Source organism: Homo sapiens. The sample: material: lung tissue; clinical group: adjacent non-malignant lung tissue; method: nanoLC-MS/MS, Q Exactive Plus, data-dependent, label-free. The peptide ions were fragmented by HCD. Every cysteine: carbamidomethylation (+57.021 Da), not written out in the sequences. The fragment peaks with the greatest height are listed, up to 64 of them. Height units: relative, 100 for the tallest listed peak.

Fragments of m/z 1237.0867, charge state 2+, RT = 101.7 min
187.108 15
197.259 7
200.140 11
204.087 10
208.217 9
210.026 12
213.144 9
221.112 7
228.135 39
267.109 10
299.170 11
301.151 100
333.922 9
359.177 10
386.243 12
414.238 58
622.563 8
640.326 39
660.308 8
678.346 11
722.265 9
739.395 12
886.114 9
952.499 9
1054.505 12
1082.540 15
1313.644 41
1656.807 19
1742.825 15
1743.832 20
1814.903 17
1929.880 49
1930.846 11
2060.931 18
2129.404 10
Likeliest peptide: SVNLMN(deam)ASNDITMENVVHELEL
ID confidence: toss-up, 60%
Alternative assignments: SVNLMNASN(deam)DITMENVVHELEL [long shot, 15%]; SVNLMNASNDITMENVVHELEL isolated at M+1 [long shot, 10%]
Protein: CD109 antigen (CD109, Q6YHK3)
Observed mass: 2472.159 Da
Assignments (top candidate):
187.108 15 b2
197.259 7 unassigned
200.140 11 internal NL-CO
204.087 10 unassigned
208.217 9 unassigned
210.026 12 unassigned
213.144 9 unassigned
221.112 7 unassigned
228.135 39 internal NL
267.109 10 internal HE
299.170 11 unassigned
301.151 100 b3
333.922 9 unassigned
359.177 10 internal NLM
386.243 12 a4
414.238 58 b4
622.563 8 unassigned
640.326 39 y5
660.308 8 b6
678.346 11 unassigned
722.265 9 unassigned
739.395 12 y6
886.114 9 unassigned
952.499 9 y8
1054.505 12 unassigned
1082.540 15 unassigned
1313.644 41 y11
1656.807 19 unassigned
1742.825 15 y15
1743.832 20 y15 M+1
1814.903 17 unassigned
1929.880 49 unassigned
1930.846 11 unassigned
2060.931 18 unassigned
2129.404 10 unassigned